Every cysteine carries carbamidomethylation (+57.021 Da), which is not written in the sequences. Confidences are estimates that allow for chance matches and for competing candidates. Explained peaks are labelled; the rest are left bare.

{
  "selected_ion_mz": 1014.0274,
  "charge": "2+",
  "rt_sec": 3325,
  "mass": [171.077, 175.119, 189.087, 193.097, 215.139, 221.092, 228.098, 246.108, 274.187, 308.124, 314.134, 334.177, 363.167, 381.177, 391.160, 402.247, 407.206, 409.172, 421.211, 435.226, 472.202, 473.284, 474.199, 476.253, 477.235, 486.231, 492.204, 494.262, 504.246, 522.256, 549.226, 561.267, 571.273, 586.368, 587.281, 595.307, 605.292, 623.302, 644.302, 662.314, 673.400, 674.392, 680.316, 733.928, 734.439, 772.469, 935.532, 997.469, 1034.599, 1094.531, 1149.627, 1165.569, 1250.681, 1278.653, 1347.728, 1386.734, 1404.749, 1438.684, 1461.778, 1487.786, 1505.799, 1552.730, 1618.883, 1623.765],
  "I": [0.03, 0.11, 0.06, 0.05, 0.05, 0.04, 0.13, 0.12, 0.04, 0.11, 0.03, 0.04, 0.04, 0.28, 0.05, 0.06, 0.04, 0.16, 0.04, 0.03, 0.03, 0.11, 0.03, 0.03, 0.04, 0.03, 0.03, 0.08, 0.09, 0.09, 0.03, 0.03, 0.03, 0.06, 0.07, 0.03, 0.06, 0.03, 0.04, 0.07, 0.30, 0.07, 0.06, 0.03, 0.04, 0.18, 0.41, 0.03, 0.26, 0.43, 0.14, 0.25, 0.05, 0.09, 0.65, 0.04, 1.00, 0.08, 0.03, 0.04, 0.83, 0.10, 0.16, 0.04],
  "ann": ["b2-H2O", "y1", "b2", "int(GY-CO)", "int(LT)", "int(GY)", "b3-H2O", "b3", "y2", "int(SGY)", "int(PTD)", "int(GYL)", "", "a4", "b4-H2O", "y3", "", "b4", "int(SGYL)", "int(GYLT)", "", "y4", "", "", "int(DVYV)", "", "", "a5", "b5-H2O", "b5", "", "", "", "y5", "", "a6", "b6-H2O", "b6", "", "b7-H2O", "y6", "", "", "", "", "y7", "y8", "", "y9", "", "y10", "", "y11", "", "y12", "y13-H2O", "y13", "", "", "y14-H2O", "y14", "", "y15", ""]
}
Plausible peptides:
1) TSGYLTGPTDVYVSLAQVR [confident, 99%]
Chemical formula: C90H143N23O30; Error: +1.5 ppm; Bonds covered: 17 of 18; Protein: Transcription termination factor Rho (rho, Q0RD98); Location: 435-453; Precursor neutral mass: 2026.040 Da; Residues whose order the peaks leave open: T1-S2
Looks chimeric with: FGVTANCIAPGFIASDMTR/2 at m/z 1014.48, with 407.206 (y3); 476.253 (b5); 1094.531 (y10); 1165.569 (y11); 1278.653 (y12); 1438.684 (y13); 1552.730 (y14); 1623.765 (y15)

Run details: The sample originates from Frankia alni ACN14a. The sample: strain: ACN14a. The protein sample was treated with trypsin for digestion. Data were collected on Q Exactive.